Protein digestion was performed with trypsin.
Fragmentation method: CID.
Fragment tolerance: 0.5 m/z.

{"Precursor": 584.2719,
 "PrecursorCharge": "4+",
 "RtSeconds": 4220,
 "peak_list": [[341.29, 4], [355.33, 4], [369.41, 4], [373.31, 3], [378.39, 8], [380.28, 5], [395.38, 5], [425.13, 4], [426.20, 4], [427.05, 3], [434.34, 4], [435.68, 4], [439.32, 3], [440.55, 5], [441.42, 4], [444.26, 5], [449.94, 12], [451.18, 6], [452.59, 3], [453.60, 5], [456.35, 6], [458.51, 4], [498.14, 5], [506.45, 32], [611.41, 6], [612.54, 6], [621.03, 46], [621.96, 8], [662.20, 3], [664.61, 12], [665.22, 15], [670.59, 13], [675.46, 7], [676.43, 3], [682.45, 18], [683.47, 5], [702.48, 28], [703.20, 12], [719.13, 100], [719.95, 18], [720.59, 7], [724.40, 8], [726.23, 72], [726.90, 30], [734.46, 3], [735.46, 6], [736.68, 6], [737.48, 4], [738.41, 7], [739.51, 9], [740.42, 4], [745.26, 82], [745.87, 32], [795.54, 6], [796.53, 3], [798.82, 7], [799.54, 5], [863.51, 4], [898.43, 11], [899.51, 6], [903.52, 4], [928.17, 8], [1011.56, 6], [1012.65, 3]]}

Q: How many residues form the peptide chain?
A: Length: 20 residues.

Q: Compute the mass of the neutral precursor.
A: It comes to 2333.058 Da, via (m/z − 1.00728) × 4.

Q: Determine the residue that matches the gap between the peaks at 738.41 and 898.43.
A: They sit 160.02 apart, and that matches cysteine (C) with carbamidomethylation (residue mass 160.03).

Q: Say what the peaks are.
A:
ion	m/z
y8	1011.56
y8++	506.45
y10++ +ND	621.03
y11++ +V	670.59
y12++ +P	719.13
y14++ +EC(cam)	863.51
y16+++ +HE	664.61
y17+++ +I	702.48
y18+++ +A	726.23
y19+++ +G	745.26
b7	738.41
b8 +C(cam)	898.43
b8++	449.94
b8 M+1	899.51
y8 M+1	1012.65

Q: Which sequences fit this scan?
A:
  TGAIHEEC(cam)PVNDYITDRESK - 0.99

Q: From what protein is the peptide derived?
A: Enhancing lycopene biosynthesis protein 2 (elb, Q6MQ93, Bdellovibrio bacteriovorus), residues 166 to 185.

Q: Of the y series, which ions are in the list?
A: y8, y10, y11, y12, y14, y16, y17, y18 and y19.

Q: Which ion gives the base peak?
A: m/z 719.13 is due to y12++, that is, the last 12 residues (PVNDYITDRESK), charge 2+.

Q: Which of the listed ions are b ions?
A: b7 and b8.